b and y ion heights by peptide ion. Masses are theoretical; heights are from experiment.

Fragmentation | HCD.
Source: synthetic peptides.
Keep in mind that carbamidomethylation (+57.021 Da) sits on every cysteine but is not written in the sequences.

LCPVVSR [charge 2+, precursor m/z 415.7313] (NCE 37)
1) 175.119 / 18 "y1"
2) 262.151 / 6 "y2"
3) 274.122 / 6 "b2"
4) 279.174 / 7 "y5(2+)"
5) 361.219 / 19 "y3"
6) 460.288 / 17 "y4"
7) 557.341 / 100 "y5"
8) 717.371 / 4 "y6"

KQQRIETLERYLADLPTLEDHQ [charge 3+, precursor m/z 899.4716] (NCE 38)
1) 147.076 / 21 "y1"
2) 257.161 / 2 "b2"
3) 284.135 / 24 "y2"
4) 399.162 / 9 "y3"
5) 499.293 / 3 "b8(2+)"
6) 528.205 / 3 "y4"
7) 541.320 / 5 "b4"
8) 563.814 / 1 "b9(2+)"
9) 641.289 / 3 "y5"
10) 641.865 / 5 "b10(2+)"
11) 723.397 / 2 "b11(2+)"
12) 779.939 / 3 "b12(2+)"
13) 783.447 / 5 "b6"
14) 815.457 / 4 "b13(2+)"
15) 839.389 / 3 "y7"
16) 872.971 / 100 "b14(2+)"
17) 929.513 / 12 "b15(2+)"
18) 952.473 / 2 "y8"
19) 978.039 / 1 "b16(2+)"
20) 997.579 / 2 "b8"
21) 1028.563 / 4 "b17(2+)"
22) 1085.105 / 3 "b18(2+)"
23) 1126.621 / 4 "b9"
24) 1149.626 / 4 "b19(2+)"
25) 1207.140 / 17 "b20(2+)"

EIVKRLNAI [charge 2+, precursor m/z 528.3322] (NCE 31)
1) 132.102 / 9 "y1"
2) 203.139 / 10 "y2"
3) 243.134 / 31 "b2"
4) 317.182 / 1 "y3"
5) 342.202 / 3 "b3"
6) 357.735 / 5 "y6(2+)"
7) 370.245 / 1 "b6(2+)"
8) 407.269 / 33 "y7(2+)"
9) 427.266 / 7 "b7(2+)"
10) 462.785 / 21 "b8(2+)"
11) 463.811 / 17 "y8(2+)"
12) 586.367 / 25 "y5"
13) 626.398 / 4 "b5"
14) 714.462 / 60 "y6"
15) 739.482 / 3 "b6"
16) 813.531 / 100 "y7"
17) 853.525 / 4 "b7"
18) 924.562 / 6 "b8"
19) 926.615 / 2 "y8"

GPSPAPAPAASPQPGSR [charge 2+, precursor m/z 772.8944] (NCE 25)
1) 155.081 / 4 "b2"
2) 242.114 / 6 "b3"
3) 339.166 / 3 "b4"
4) 410.203 / 33 "b5"
5) 416.225 / 13 "y4"
6) 484.251 / 13 "y10(2+)"
7) 507.256 / 2 "b6"
8) 568.296 / 39 "y12(2+)"
9) 578.293 / 26 "b7"
10) 603.815 / 3 "y13(2+)"
11) 641.337 / 11 "y6"
12) 652.341 / 100 "y14(2+)"
13) 695.857 / 14 "y15(2+)"
14) 728.369 / 9 "y7"
15) 744.384 / 3 "y16(2+)"
16) 746.383 / 3 "b9"
17) 799.406 / 7 "y8"
18) 817.420 / 5 "b10"
19) 870.443 / 2 "y9"
20) 904.452 / 4 "b11"
21) 967.496 / 47 "y10"
22) 1038.533 / 4 "y11"
23) 1129.564 / 6 "b13"
24) 1135.585 / 61 "y12"
25) 1206.623 / 5 "y13"
26) 1303.675 / 6 "y14"
27) 1390.707 / 6 "y15"

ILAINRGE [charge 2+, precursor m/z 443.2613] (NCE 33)
1) 227.175 / 15 "b2"
2) 298.213 / 3 "b3"
3) 361.183 / 1 "y3"
4) 475.226 / 11 "y4"
5) 588.310 / 17 "y5"
6) 659.347 / 100 "y6"
7) 772.431 / 29 "y7"

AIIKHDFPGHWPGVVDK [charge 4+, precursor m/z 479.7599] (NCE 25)
1) 147.113 / 10 "y1"
2) 185.128 / 17 "b2"
3) 262.140 / 6 "y2"
4) 307.679 / 52 "y6(2+)"
5) 308.176 / 19 "b8(3+)"
6) 339.700 / 12 "b6(2+)"
7) 361.208 / 6 "y3"
8) 364.526 / 8 "y10(3+)"
9) 400.719 / 8 "y7(2+)"
10) 413.235 / 17 "b7(2+)"
11) 434.896 / 19 "b11(3+)"
12) 467.247 / 8 "b12(3+)"
13) 469.248 / 10 "y8(2+)"
14) 486.254 / 8 "b13(3+)"
15) 497.577 / 6 "y13(3+)"
16) 517.298 / 15 "y5"
17) 540.276 / 15 "y14(3+)"
18) 546.285 / 77 "y10(2+)"
19) 558.801 / 92 "b10(2+)"
20) 577.970 / 98 "y15(3+)"
21) 614.351 / 100 "y6"
22) 615.665 / 15 "y16(3+)"
23) 619.819 / 12 "y11(2+)"
24) 651.841 / 25 "b11(2+)"
25) 677.333 / 8 "y12(2+)"
26) 678.393 / 17 "b6"
27) 728.878 / 6 "b13(2+)"
28) 745.862 / 23 "y13(2+)"
29) 778.412 / 10 "b14(2+)"
30) 800.430 / 8 "y7"
31) 825.462 / 6 "b7"

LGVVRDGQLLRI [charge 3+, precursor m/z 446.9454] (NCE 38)
1) 132.102 / 3 "y1"
2) 171.113 / 11 "b2"
3) 288.203 / 11 "y2"
4) 401.287 / 12 "y3"
5) 469.775 / 2 "b9(2+)"
6) 485.793 / 5 "y8(2+)"
7) 514.371 / 8 "y4"
8) 535.327 / 22 "y9(2+)"
9) 584.862 / 20 "y10(2+)"
10) 604.367 / 2 "b11(2+)"
11) 613.372 / 100 "y11(2+)"
12) 699.451 / 14 "y6"
13) 814.478 / 9 "y7"
14) 825.458 / 11 "b8"
15) 938.542 / 5 "b9"

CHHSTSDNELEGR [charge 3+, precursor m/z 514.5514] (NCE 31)
1) 175.119 / 7 "y1"
2) 232.140 / 51 "y2"
3) 237.637 / 6 "y4(2+)"
4) 261.598 / 2 "b4(2+)"
5) 298.097 / 14 "b2"
6) 312.121 / 9 "b5(2+)"
7) 355.637 / 7 "b6(2+)"
8) 361.183 / 97 "y3"
9) 413.151 / 34 "b7(2+)"
10) 435.156 / 24 "b3"
11) 470.172 / 38 "b8(2+)"
12) 474.267 / 100 "y4"
13) 522.188 / 8 "b4"
14) 534.694 / 27 "b9(2+)"
15) 591.236 / 2 "b10(2+)"
16) 603.310 / 33 "y5"
17) 622.779 / 2 "y11(2+)"
18) 623.235 / 5 "b5"
19) 710.267 / 4 "b6"
20) 717.353 / 24 "y6"
21) 825.294 / 19 "b7"
22) 832.380 / 11 "y7"
23) 919.412 / 10 "y8"
24) 939.337 / 16 "b8"
25) 1068.380 / 11 "b9"

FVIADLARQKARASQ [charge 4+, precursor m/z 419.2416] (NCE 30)
1) 147.076 / 2 "y1"
2) 247.144 / 9 "b2"
3) 376.891 / 2 "y10(3+)"
4) 438.913 / 4 "y12(3+)"
5) 472.773 / 2 "y8(2+)"
6) 476.607 / 7 "y13(3+)"
7) 508.291 / 9 "y9(2+)"
8) 532.284 / 2 "y5"
9) 564.833 / 22 "y10(2+)"
10) 622.347 / 50 "y11(2+)"
11) 657.865 / 100 "y12(2+)"
12) 659.376 / 3 "b6"
13) 714.408 / 6 "y13(2+)"

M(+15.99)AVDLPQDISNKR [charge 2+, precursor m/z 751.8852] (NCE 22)
1) 433.175 / 50 "b4"
2) 546.259 / 25 "b5"
3) 957.511 / 100 "y8"
4) 1070.595 / 25 "y9"

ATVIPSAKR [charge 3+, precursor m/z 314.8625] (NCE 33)
1) 173.092 / 7 "b2"
2) 175.119 / 40 "y1"
3) 231.145 / 2 "y4(2+)"
4) 279.672 / 39 "y5(2+)"
5) 303.214 / 6 "y2"
6) 374.251 / 12 "y3"
7) 461.283 / 41 "y4"
8) 558.336 / 100 "y5"
9) 671.420 / 11 "y6"

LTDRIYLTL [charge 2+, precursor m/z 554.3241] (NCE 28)
1) 132.102 / 22 "y1"
2) 215.139 / 18 "b2"
3) 233.150 / 58 "y2"
4) 346.234 / 3 "y3"
5) 381.711 / 4 "b6(2+)"
6) 438.253 / 4 "b7(2+)"
7) 486.267 / 5 "b4"
8) 488.777 / 13 "b8(2+)"
9) 599.351 / 10 "b5"
10) 762.414 / 48 "b6"
11) 875.499 / 100 "b7"
12) 893.509 / 10 "y7"
13) 976.546 / 39 "b8"
14) 994.557 / 10 "y8"

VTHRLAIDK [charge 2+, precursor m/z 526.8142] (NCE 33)
1) 147.113 / 80 "y1"
2) 201.123 / 15 "b2"
3) 262.140 / 96 "y2"
4) 304.187 / 6 "b5(2+)"
5) 338.182 / 4 "b3"
6) 339.706 / 27 "b6(2+)"
7) 375.224 / 18 "y3"
8) 396.248 / 6 "b7(2+)"
9) 426.756 / 65 "y7(2+)"
10) 446.261 / 8 "y4"
11) 453.761 / 34 "b8(2+)"
12) 477.280 / 79 "y8(2+)"
13) 494.283 / 21 "b4"
14) 559.345 / 10 "y5"
15) 607.367 / 14 "b5"
16) 678.405 / 63 "b6"
17) 715.446 / 17 "y6"
18) 791.489 / 70 "b7"
19) 852.505 / 50 "y7"
20) 906.516 / 100 "b8"
21) 953.553 / 20 "y8"

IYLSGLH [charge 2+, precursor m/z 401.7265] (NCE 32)
1) 156.077 / 100 "y1"
2) 269.161 / 10 "y2"
3) 277.155 / 18 "b2"
4) 326.182 / 16 "y3"
5) 413.214 / 33 "y4"
6) 526.298 / 37 "y5"
7) 689.362 / 15 "y6"